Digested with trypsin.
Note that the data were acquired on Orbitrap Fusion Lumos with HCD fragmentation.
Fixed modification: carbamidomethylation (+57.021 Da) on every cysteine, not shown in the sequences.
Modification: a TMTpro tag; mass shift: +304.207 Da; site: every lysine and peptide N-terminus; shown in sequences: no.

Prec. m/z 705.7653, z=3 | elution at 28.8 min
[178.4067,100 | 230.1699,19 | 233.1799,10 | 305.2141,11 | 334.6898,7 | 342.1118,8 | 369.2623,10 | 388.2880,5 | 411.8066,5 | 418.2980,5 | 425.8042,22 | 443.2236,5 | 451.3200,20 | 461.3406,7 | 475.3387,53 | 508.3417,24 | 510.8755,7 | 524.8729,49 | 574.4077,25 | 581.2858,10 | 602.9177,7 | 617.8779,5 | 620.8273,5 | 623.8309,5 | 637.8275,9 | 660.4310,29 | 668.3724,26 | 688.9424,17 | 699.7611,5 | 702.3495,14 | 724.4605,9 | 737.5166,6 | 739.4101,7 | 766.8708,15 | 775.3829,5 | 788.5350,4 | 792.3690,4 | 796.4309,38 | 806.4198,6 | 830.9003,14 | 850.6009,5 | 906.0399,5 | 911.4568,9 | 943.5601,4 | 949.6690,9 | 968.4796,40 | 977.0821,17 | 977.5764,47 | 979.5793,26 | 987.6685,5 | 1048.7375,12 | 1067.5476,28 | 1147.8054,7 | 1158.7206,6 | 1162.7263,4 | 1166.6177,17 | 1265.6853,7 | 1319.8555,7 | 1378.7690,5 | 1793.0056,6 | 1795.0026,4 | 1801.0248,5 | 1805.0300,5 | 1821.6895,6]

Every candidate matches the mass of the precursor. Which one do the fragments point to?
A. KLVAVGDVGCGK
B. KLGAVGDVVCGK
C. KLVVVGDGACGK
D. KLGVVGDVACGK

Answer: C
Matched b and y fragment ions: 14 for A, 11 for B, 27 for C and 13 for D.

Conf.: confident, 99%
Assigned peaks: [(305.21, "cleaved tag"), (334.69, "y3^2"), (369.26, "b1^2"), (425.80, "b2^2"), (451.32, "y1"), (475.34, "b3^2"), (508.34, "y2"), (524.87, "b4^2"), (574.41, "b5^2"), (602.92, "b6^2"), (660.43, "b7^2"), (668.37, "y3"), (688.94, "b8^2"), (699.76, "precursor-H2O^3"), (724.46, "b9^2"), (737.52, "b1"), (739.41, "y4"), (796.43, "y5"), (850.60, "b2"), (911.46, "y6"), (949.67, "b3"), (968.48, "y7"), (1048.74, "b4"), (1067.55, "y8"), (1147.81, "b5"), (1166.62, "y9"), (1265.69, "y10"), (1319.86, "b7"), (1378.77, "y11")]